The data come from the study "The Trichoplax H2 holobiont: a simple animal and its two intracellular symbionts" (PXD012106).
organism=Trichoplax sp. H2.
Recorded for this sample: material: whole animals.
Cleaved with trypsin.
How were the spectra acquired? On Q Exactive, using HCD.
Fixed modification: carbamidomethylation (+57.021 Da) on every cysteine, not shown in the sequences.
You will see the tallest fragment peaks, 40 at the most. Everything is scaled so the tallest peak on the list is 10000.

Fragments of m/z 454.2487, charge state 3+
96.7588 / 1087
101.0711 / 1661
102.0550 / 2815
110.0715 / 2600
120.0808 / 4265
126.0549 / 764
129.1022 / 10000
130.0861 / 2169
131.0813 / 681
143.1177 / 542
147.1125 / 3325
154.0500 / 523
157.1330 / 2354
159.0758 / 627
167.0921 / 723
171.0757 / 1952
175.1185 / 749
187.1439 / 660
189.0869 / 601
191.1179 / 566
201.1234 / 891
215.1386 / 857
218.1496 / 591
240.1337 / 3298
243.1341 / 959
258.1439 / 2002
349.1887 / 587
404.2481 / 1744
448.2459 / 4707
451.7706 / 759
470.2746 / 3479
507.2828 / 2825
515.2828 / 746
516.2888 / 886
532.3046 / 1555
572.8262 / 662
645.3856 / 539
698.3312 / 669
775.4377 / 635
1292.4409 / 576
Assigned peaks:
147.1125,y1 +K
404.2481,y3 +KE
532.3046,y4 +Q
645.3856,y5 +I
451.7706,y7²⁺ +KE
516.2888,y8²⁺ +E
572.8262,y9²⁺ +I
129.1022,y1-H2O
130.0861,y1-NH3
258.1439,y2-H2O
515.2828,y4-NH3
507.2828,y8-H2O²⁺
698.3312,b6-H2O
102.0550,a1
189.0869,a2
448.2459,precursor-H2O³⁺
101.0711,imm Q
Peptide matches:
  ESIEKEIQKEK	99%
Elemental formula: C58H101N15O22
Theoretical neutral mass: 1359.7246 Da
Share of listed intensity explained: 56%
Cleavages seen: 7 of 10
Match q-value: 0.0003
Protein: vesicle-fusing ATPase (TRIADDRAFT_58897, B3S3Z3)
Position in protein: 718-728
Precursor neutral mass: 1359.724 Da